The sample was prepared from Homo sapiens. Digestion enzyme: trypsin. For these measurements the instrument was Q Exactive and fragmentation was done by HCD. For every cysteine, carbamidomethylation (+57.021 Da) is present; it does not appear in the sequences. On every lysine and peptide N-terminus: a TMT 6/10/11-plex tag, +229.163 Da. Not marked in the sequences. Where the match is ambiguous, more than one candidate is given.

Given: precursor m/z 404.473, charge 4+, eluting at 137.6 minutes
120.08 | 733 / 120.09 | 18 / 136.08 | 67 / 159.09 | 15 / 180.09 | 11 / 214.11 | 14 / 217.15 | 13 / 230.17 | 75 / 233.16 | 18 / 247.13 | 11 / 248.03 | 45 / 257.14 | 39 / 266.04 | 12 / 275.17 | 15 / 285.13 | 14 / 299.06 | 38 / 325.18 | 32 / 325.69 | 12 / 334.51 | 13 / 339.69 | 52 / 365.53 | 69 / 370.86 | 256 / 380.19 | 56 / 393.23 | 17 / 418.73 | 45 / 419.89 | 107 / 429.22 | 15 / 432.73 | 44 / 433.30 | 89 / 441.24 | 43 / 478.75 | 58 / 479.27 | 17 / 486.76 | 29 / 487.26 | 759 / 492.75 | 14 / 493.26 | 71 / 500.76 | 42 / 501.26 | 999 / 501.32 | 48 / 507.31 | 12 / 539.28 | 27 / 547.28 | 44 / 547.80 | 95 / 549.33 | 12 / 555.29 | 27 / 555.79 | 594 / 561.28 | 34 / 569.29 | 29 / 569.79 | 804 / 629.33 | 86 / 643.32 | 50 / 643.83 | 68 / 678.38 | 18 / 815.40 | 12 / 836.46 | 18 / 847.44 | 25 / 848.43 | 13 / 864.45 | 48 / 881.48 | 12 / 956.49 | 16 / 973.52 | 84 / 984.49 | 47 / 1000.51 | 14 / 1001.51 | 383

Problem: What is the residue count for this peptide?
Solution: Peptide length = 10 residues.

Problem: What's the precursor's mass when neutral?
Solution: The value is 1613.863 Da, the product of (m/z − 1.00728) and 4.

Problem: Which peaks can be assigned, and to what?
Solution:
y2+: 217.15
b1+: 393.23
b2+: 549.33
b2++: 275.17
b3+: 678.38
b3++: 339.69
b4+: 864.45
b4++: 432.73
b5+: 1001.51
b5++: 501.26
b5+++: 334.51
b6++: 569.79
b6+++: 380.19
b7++: 643.32
b7+++: 429.22
b5-NH3+: 984.49
b5-NH3++: 492.75
b6-NH3++: 561.28
a4+: 836.46
a5+: 973.52
int. HF-CO: 257.14
int. HF: 285.13
immonium F: 120.08
immonium Y: 136.08
immonium W: 159.09
cleaved tag: 230.17
b7++ isotope: 643.83

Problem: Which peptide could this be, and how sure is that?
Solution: {"YREWHHFLVV": "99%"}